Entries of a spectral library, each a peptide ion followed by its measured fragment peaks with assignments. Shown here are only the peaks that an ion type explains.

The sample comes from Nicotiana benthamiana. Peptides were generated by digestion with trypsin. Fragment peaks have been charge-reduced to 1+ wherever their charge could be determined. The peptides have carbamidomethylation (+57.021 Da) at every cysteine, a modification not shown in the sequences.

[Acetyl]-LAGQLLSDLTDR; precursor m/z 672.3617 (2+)
101.071 / 9 "imm. Q", 128.107 / 50 "a1+", 129.066 / 3 "internal AG", 158.093 / 3 "y1-NH3+", 173.128 / 7 "internal LS-CO", 175.119 / 27 "y1+",
186.087 / 10 "internal GQ", 199.144 / 35 "a2+", 199.181 / 8 "internal LL-CO", 201.123 / 8 "internal LS", 209.128 / 32 "b2-H2O+", 227.139 / 30 "b2+",
227.175 / 7 "internal LL", 229.118 / 3 "internal DL", 242.150 / 4 "internal QL", 257.125 / 4 "internal AGQ", 284.160 / 10 "b3+", 290.146 / 3 "y2+",
299.171 / 6 "internal GQL", 370.209 / 3 "internal AGQL", 384.226 / 7 "a4+", 391.193 / 6 "y3+", 394.212 / 5 "b4-H2O+", 412.220 / 45 "b4+",
497.310 / 4 "a5+", 504.278 / 16 "y4+", 507.294 / 4 "b5-H2O+", 525.303 / 30 "b5+", 619.305 / 14 "y5+", 706.336 / 75 "y6+",
819.419 / 100 "y7+", 932.504 / 84 "y8+", 1042.555 / 5 "y9-H2O+", 1043.536 / 3 "y9-NH3+", 1060.564 / 11 "y9+", 1100.558 / 13 "y10-NH3+",
1117.582 / 79 "y10+", 1188.618 / 18 "y11+"
Reliability: 0.85

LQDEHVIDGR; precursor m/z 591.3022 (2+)
101.071 / 1 "imm. Q", 110.071 / 13 "imm. H", 175.119 / 4 "y1+", 214.155 / 1 "a2+", 225.123 / 3 "b2-NH3+", 232.140 / 32 "y2+",
237.135 / 1 "internal HV", 242.150 / 9 "b2+", 244.093 / 2 "internal QD", 347.165 / 12 "y3+", 357.177 / 5 "b3+", 366.177 / 9 "internal EHV",
460.251 / 11 "y4+", 481.205 / 1 "internal DEHV", 486.220 / 2 "b4+", 525.751 / 6 "y9-H2O++", 559.319 / 13 "y5+", 595.285 / 4 "a5+",
623.278 / 6 "b5+", 694.352 / 2 "a6+", 696.378 / 20 "y6+", 722.345 / 8 "b6+", 807.411 / 4 "y7-H2O+", 825.421 / 12 "y7+",
835.432 / 3 "b7+", 923.425 / 2 "y8-NH3+", 940.448 / 43 "y8+", 950.458 / 13 "b8+", 1051.482 / 13 "y9-NH3+", 1068.506 / 15 "y9+",
1181.596 / 100 "precursor+"
Reliability: 0.90